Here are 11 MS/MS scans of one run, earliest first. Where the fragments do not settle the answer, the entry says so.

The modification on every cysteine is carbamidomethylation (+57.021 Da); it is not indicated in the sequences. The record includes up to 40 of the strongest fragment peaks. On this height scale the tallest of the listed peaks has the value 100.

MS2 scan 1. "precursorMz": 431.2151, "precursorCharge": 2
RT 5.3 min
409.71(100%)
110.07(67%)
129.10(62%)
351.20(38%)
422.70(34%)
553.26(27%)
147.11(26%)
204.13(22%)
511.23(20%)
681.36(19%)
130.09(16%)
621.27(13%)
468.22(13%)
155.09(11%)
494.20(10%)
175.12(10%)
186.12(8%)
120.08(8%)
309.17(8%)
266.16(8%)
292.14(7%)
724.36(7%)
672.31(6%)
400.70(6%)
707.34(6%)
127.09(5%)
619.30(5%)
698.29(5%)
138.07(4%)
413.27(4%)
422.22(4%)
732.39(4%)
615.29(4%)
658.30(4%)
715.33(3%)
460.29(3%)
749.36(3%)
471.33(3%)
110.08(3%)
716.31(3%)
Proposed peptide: HK[+43.0058]SDFGK (probable, 90%)
Interpreted peaks:
Imm-H: 110.07
y1-H2O: 129.10
y3: 351.20
precursor-NH3^2+: 422.70
y5: 553.26
y1: 147.11
y2: 204.13
b4: 511.23
y1-NH3: 130.09
b4-NH3: 494.20
y2-H2O: 186.12
Imm-F: 120.08
b2: 309.17
b2-NH3: 292.14
y6: 724.36
y6-NH3: 707.34
b6-NH3: 698.29
b5: 658.30

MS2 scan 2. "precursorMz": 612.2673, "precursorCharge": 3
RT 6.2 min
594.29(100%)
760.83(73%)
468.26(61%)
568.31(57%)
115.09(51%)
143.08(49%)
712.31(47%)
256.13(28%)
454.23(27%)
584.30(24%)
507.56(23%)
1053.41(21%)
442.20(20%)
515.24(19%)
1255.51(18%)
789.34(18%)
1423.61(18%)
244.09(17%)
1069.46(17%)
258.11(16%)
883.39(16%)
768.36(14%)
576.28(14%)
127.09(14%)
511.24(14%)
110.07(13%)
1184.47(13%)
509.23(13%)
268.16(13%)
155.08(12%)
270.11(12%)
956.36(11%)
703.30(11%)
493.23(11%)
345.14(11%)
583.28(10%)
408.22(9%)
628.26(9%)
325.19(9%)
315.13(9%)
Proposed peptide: AADGPPAADGEDGQDPHSK (confident, 99%)
Interpreted peaks:
y15^2+: 760.83
y4: 468.26
a2: 115.09
b2: 143.08
y14^2+: 712.31
y8^2+: 442.20
y12: 1255.51
y16^2+: 789.34
y14: 1423.61
internal-QD: 244.09
y10: 1069.46
b3: 258.11
y8: 883.39
y7: 768.36
internal-GP-CO: 127.09
Imm-H: 110.07
y11: 1184.47
b6: 509.23
internal-GP: 155.08
internal-DGP: 270.11
y14-H2O^2+: 703.30
y5: 583.28
y12^2+: 628.26
b4: 315.13

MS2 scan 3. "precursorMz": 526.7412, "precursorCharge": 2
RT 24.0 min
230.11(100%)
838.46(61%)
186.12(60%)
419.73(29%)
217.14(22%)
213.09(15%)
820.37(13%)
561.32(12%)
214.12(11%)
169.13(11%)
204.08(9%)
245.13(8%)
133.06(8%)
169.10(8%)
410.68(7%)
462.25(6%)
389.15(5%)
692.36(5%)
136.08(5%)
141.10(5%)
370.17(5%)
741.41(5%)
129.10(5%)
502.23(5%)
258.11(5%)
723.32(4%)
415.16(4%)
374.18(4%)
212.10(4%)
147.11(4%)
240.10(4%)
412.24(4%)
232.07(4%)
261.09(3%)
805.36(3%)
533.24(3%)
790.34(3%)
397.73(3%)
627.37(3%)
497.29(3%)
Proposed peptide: LMEQYGTPN (confident, 99%)
Interpreted peaks:
y2: 230.11
a2: 217.14
y2-NH3: 213.09
b2: 245.13
y1: 133.06
Imm-Y: 136.08
y4-H2O: 370.17
b4: 502.23
b3: 374.18
y2-H2O: 212.10
b7-H2O: 805.36
y5-H2O: 533.24
y7-H2O: 790.34

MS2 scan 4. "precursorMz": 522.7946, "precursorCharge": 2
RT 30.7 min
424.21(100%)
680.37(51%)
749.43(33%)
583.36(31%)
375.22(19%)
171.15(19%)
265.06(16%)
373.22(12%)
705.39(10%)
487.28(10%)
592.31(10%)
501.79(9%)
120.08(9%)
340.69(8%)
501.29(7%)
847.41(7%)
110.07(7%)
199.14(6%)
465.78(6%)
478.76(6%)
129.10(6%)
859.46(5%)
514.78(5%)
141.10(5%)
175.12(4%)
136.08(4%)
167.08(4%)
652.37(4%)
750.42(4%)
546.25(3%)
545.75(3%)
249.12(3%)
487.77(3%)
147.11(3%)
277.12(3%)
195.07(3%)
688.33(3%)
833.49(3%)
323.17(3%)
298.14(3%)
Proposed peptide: [+43.0058]-APKIGFSGPK (unlikely, 20%); APK[+43.0058]IGFSGPK (unlikely, 15%)
These differ only in where the modification sits.
Interpreted peaks for the leading candidate:
y7: 705.39
y6: 592.31
Imm-F: 120.08
y9^2+: 465.78
y1-H2O: 129.10
y1: 147.11
y8: 833.49
b3-NH3: 323.17

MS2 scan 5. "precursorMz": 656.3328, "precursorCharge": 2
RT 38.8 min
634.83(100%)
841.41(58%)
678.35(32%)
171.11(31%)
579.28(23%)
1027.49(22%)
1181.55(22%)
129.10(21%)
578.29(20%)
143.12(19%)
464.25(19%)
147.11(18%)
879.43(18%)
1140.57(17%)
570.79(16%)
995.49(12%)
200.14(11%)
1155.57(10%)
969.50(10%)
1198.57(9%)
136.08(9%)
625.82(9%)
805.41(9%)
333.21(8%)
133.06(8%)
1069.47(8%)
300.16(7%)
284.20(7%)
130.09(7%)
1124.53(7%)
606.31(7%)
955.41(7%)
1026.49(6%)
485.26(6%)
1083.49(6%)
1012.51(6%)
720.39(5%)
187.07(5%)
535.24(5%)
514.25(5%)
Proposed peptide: IGEK[+43.0058]YVDMSVK (probable, 90%)
Interpreted peaks:
y7: 841.41
y6: 678.35
b2: 171.11
y5: 579.28
y10-NH3: 1181.55
y1-H2O: 129.10
a2: 143.12
y4: 464.25
y1: 147.11
y8-NH3: 995.49
y10: 1198.57
Imm-Y: 136.08
y3: 333.21
b3: 300.16
y1-NH3: 130.09
y9-NH3: 1124.53
y8: 1012.51
internal-GE: 187.07

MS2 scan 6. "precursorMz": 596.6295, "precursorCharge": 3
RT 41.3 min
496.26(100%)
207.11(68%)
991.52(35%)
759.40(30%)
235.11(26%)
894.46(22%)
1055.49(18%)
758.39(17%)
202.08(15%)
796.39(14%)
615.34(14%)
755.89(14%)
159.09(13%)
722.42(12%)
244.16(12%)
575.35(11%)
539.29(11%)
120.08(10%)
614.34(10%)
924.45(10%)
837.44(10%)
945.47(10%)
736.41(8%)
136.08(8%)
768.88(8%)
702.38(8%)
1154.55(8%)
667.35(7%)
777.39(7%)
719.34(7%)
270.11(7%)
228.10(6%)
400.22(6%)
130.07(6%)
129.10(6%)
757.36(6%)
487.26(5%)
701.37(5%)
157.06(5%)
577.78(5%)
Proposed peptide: SFVEK[+43.0058]VMQEQGTHPK (probable, 85%)
Interpreted peaks:
a2: 207.11
b2: 235.11
y9: 1055.49
y7: 796.39
y2: 244.16
y5: 539.29
Imm-F: 120.08
y8: 924.45
y13-NH3^2+: 768.88
y10: 1154.55
y6: 667.35
y13^2+: 777.39
y12-NH3^2+: 719.34
internal-VEK[+43.0058]: 400.22
y1-H2O: 129.10
y10^2+: 577.78

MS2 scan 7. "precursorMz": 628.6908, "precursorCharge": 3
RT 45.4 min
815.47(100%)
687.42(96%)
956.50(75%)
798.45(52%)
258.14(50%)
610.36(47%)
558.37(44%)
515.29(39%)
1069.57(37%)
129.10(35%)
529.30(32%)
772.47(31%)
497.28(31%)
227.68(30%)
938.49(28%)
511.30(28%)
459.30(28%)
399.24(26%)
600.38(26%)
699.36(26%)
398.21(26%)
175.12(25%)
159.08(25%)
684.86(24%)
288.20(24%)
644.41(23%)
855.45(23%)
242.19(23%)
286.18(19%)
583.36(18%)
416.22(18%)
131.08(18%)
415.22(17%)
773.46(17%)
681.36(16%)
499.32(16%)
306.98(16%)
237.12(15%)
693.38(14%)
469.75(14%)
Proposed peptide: TGVLKPGSDTLQEVK[+43.0058]LR (probable, 90%)
Interpreted peaks:
y6: 815.47
y5: 687.42
b10: 956.50
y6-NH3: 798.45
b3: 258.14
y4: 558.37
b11: 1069.57
b10-H2O: 938.49
y3: 459.30
y6-H2O^2+: 399.24
y1: 175.12
b2: 159.08
y12-NH3^2+: 684.86
y2: 288.20
b9: 855.45
internal-LK: 242.19
a2: 131.08
b5: 499.32
y12^2+: 693.38
b10-H2O^2+: 469.75

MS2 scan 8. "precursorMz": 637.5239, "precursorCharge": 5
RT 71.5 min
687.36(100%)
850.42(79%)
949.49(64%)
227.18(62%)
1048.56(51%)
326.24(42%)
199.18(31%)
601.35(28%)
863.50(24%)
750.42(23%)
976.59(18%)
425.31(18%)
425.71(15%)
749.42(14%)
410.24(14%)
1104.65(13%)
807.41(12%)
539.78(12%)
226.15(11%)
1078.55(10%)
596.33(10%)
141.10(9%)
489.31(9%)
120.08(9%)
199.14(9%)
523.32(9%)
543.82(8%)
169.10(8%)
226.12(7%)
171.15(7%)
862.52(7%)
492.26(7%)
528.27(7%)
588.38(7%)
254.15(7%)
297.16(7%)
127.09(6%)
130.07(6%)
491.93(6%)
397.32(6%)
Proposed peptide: K[+43.0058]VADALTNAVAHVDDM[+15.9949]PNALSALSDLHAHK (unlikely, 35%)
Interpreted peaks:
y7: 807.41
y10^2+: 539.78
y10: 1078.55
y11^2+: 596.33
y4: 492.26
b5: 528.27
b2-NH3: 254.15
b2-H2O^2+: 127.09
y14^3+: 491.93

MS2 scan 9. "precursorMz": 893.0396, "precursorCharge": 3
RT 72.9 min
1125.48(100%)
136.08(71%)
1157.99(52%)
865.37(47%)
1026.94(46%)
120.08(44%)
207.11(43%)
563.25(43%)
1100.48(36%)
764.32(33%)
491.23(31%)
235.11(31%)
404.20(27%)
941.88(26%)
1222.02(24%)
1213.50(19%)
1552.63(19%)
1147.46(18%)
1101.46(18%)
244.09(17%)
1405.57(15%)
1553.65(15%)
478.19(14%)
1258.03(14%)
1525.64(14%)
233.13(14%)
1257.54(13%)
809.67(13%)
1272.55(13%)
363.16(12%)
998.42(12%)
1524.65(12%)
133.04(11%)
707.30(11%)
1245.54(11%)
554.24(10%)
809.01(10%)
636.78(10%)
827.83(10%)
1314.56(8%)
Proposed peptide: YAQDFGLVEEACFPYTGTDSPCK and a sodium ion in place of a proton (+21.982 Da), position not fixed by the fragments (probable, 90%)
Interpreted peaks:
y10: 1125.48
Imm-Y: 136.08
y20^2+: 1157.99
y8: 865.37
y18^2+: 1026.94
Imm-F: 120.08
a2: 207.11
y10^2+: 563.25
y19^2+: 1100.48
y7: 764.32
y4: 491.23
b2: 235.11
y3: 404.20
y16^2+: 941.88
y21^2+: 1222.02
y21-NH3^2+: 1213.50
b13: 1552.63
internal-QD: 244.09
b12: 1405.57
b4: 478.19
y22^2+: 1257.54
y11: 1272.55
b3: 363.16
y17^2+: 998.42
Imm-C(cam): 133.04
y6: 707.30
b11: 1245.54
y10-H2O^2+: 554.24
y11^2+: 636.78
y14^2+: 827.83

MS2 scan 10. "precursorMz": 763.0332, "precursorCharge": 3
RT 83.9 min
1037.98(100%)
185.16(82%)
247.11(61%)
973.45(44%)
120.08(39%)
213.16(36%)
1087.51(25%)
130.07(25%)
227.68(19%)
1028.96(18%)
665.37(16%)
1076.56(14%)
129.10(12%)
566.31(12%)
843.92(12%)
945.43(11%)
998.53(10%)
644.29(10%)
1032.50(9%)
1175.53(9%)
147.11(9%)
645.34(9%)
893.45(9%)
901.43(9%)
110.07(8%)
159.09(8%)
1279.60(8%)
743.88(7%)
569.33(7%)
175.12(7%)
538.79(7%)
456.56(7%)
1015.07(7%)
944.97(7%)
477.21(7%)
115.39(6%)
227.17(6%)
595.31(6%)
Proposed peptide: IVEGSDAEIGMSPWQVMLFR plus a sodium ion in place of a proton (+21.982 Da), site not determined (possible, 40%)
Interpreted peaks:
y18^2+: 1037.98
a2: 185.16
y17^2+: 973.45
Imm-F: 120.08
b2: 213.16
y19^2+: 1087.51
y18-H2O^2+: 1028.96
y5: 665.37
y8: 1076.56
y4: 566.31
y14^2+: 843.92
y15^2+: 901.43
Imm-W: 159.09
y1: 175.12
y8^2+: 538.79

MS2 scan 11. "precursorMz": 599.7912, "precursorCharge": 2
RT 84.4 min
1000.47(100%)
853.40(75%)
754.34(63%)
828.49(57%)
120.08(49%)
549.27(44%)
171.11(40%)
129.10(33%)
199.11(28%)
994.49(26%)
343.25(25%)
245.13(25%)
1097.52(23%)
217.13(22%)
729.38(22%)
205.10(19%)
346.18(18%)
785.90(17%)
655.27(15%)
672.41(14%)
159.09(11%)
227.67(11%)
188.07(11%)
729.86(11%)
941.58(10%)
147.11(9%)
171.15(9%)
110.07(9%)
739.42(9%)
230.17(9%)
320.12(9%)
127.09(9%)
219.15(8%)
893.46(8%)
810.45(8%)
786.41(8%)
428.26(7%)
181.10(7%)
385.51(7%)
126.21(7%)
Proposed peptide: TPFVVEIADW + a sodium ion in place of a proton (+21.982 Da) (site open) (probable, 90%)
Interpreted peaks:
y8: 1000.47
y7: 853.40
y6: 754.34
Imm-F: 120.08
a2: 171.11
b2: 199.11
b9: 994.49
internal-PF: 245.13
y9: 1097.52
internal-PF-CO: 217.13
y1: 205.10
b3: 346.18
y5: 655.27
Imm-W: 159.09
y2: 320.12
b2-H2O: 181.10

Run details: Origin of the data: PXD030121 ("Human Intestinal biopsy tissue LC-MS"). Sampled organism(s): Homo sapiens. Biopsy ground in liquid nitrogen, TCA/acetone precipitation, urea solubilisation, reduction/alkylation, trypsin digestion; EASY-nLC 1200 nanoflow LC, Orbitrap Exploris 480, label-free. Conditions of this sample: material: colon biopsy tissue; clinical group: severe ulcerative colitis; treatment: none (no infliximab history). Cleaved with trypsin. Note that the data were acquired on Orbitrap Exploris 480 with HCD fragmentation.